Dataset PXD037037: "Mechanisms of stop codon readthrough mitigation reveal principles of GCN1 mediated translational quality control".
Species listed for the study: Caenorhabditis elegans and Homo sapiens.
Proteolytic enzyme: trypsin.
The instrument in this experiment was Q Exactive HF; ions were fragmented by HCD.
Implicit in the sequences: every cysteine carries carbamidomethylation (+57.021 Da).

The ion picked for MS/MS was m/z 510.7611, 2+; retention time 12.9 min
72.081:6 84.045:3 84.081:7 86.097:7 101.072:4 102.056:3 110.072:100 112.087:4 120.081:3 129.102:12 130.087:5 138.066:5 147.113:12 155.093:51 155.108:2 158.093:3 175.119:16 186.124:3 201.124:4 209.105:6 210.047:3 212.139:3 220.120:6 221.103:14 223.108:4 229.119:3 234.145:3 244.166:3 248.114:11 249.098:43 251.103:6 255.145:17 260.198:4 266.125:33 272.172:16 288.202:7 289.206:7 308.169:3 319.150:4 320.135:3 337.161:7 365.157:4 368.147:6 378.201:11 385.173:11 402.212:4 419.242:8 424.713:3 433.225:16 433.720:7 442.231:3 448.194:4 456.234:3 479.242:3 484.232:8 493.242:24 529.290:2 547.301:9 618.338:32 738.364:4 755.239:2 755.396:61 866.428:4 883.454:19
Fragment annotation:
175.12: y1 +R
272.17: y2 +P
419.24: y3 +F
547.30: y4 +Q
618.34: y5 +A
755.40: y6 +H
378.20: y6++
883.45: y7 +Q
442.23: y7++
266.13: b2 +HQ
158.09: y1-NH3
255.15: y2-NH3
402.21: y3-NH3
529.29: y4-H2O
738.36: y6-NH3
866.43: y7-NH3
433.72: y7-NH3++
248.11: b2-H2O
249.10: b2-NH3
385.17: b3-H2O
209.11: internal HA
337.16: internal QHA
484.23: internal HAQF
84.05: immonium Q-NH3
101.07: immonium Q
110.07: immonium H
112.09: immonium R-NH3
120.08: immonium F
Putative IDs:
1) HQHAQFPR (99%)
Calculated monoisotopic mass: 1019.5049 Da; Error: +2.6 ppm; Cleavages seen: 7 of 7; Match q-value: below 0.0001; Taxon: Caenorhabditis elegans; Order taken from the database: none